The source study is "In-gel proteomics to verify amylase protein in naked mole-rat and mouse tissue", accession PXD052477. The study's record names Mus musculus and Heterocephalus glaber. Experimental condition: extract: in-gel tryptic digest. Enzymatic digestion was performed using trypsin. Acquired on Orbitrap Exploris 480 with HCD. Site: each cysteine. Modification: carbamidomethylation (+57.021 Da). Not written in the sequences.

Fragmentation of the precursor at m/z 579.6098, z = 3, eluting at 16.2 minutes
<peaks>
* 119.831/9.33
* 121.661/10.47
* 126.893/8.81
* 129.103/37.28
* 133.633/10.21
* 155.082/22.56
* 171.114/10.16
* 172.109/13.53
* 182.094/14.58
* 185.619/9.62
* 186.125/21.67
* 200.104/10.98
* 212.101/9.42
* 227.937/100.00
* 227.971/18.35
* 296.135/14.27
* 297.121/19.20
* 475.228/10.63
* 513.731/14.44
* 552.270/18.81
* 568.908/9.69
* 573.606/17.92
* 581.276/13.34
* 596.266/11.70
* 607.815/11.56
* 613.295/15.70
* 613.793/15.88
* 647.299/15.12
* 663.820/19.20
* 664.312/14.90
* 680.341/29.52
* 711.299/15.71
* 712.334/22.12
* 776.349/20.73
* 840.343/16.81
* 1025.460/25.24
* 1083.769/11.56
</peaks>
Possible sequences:
#1 QANPTSIGKEDAGSSM(+15.99)K - high, 99%
Mods: oxidation on M16 | Error: +1.7 ppm | Explained intensity: 54% | Bonds covered: 8 of 16 | Source protein: G protein-regulated inducer of neurite outgrowth 1 isoform X1 (Gprin1, A0AAX6NT99) | Species: Heterocephalus glaber | Neutral mass: 1735.808 Da
Peak annotations:
129.103	y1-H2O
680.341	y14-CH4SO++
1025.460	y10
712.334	y14++
776.349	y8-CH4SO
297.121	b3-NH3
663.820	y13++
573.606	precursor-H2O+++
840.343	y8
613.793	y12++ iso1
711.299	y7
613.295	y12++
647.299	y7-CH4SO
182.094	b2-H2O
296.135	b3-H2O
172.109	a2
581.276	b6-H2O
596.266	y6
200.104	b2
475.228	y14+++